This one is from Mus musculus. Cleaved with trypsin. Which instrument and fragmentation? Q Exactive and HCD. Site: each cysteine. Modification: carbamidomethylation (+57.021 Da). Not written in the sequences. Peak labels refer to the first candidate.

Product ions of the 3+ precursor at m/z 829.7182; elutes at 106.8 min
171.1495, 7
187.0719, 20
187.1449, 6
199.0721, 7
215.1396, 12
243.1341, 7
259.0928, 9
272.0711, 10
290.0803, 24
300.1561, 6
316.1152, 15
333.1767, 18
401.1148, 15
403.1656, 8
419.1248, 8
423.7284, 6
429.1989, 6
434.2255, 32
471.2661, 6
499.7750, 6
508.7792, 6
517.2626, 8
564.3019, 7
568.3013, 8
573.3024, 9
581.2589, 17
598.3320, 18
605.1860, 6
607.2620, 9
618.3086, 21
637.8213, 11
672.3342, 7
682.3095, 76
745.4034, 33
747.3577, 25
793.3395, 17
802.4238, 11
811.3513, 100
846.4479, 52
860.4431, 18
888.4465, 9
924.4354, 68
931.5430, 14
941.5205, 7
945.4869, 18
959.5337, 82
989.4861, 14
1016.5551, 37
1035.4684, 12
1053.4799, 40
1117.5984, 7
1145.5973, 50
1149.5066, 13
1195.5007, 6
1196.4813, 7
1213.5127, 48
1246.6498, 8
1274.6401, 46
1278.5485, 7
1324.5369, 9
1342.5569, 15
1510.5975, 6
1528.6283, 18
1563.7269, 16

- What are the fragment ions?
    333.1767 y3 +GEK
  434.2255 y4 +T
  581.2589 y5 +M[Oxidation]
  682.3095 y6 +T
  811.3513 y7 +E
  924.4354 y8 +L
  1053.4799 y9 +E
  1213.5127 y10 +C
  607.2620 y10²⁺
  1342.5569 y11 +E
  1528.6283 y13 +GE
  598.3320 b5
  745.4034 b6 +F
  846.4479 b7 +T
  423.7284 b7²⁺
  959.5337 b8 +L
  1016.5551 b9 +G
  508.7792 b9²⁺
  1145.5973 b10 +E
  573.3024 b10²⁺
  1274.6401 b11 +E
  637.8213 b11²⁺
  1563.7269 b13 +CE
  517.2626 y5-CH4SO
  618.3086 y6-CH4SO
  747.3577 y7-CH4SO
  793.3395 y7-H2O
  860.4431 y8-CH4SO
  989.4861 y9-CH4SO
  1035.4684 y9-H2O
  1149.5066 y10-CH4SO
  1195.5007 y10-H2O
  1196.4813 y10-NH3
  1278.5485 y11-CH4SO
  1324.5369 y11-H2O
  1510.5975 y13-H2O
  941.5205 b8-H2O
  471.2661 b8-H2O²⁺
  499.7750 b9-H2O²⁺
  564.3019 b10-H2O²⁺
  171.1495 a2
  931.5430 a8
  1117.5984 a10
  1246.6498 a11
  187.0719 int(GE)
  187.1449 int(TL-CO)
  215.1396 int(TL)
  243.1341 int(EL)
  259.0928 int(EE)
  272.0711 int(EC-H2O)
  290.0803 int(EC)
  300.1561 int(LGE)
  316.1152 int(GEE)
  401.1148 int(EEC-H2O)
  403.1656 int(CEL)
  419.1248 int(EEC)
  429.1989 int(LGEE)

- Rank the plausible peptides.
  VVRNEFTLGEECELETM[Oxidation]TGEK (0.99)

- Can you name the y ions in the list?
  y3, y4, y5, y6, y7, y8, y9, y10, y11 and y13.